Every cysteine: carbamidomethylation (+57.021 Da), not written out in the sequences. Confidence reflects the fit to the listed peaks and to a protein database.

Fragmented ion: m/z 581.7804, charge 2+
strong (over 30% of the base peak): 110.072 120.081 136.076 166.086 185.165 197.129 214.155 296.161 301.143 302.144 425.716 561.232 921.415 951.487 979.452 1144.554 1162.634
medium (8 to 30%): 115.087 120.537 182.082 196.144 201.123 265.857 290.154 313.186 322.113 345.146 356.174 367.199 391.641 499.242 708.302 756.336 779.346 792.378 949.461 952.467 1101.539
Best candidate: QLAAAFHEEF
Chance of being right: 99%
Runners-up: nothing close
Theoretical neutral mass: 1161.5455 Da
Share of listed intensity explained: 42%
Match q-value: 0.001
Taxon: Homo sapiens
Observed mass: 1161.546 Da
Termini: one end was not made by the enzyme
Assignments: 120.081 is Imm-F, 921.415 is y8, 979.452 is b9-H2O, 110.072 is Imm-H, 214.155 is a2, 296.161 is b3-NH3, 425.716 is b8-H2O^2+, 561.232 is y4, 166.086 is y1, 708.302 is y5, 313.186 is b3, 779.346 is y6, 356.174 is internal AFH, 367.199 is b4-NH3, 499.242 is b9^2+

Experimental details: In terms of species, the sample is from Homo sapiens. Recorded for this sample: strain: HEK293T; material: cell lysate immunoprecipitate; genotype: overexpression of tagged ZMYND8, ubiquitin and SPOP. Protease used: trypsin. The instrument in this experiment was LTQ Orbitrap Elite. Fragments with a clear isotope pattern were recalculated as singly charged ions.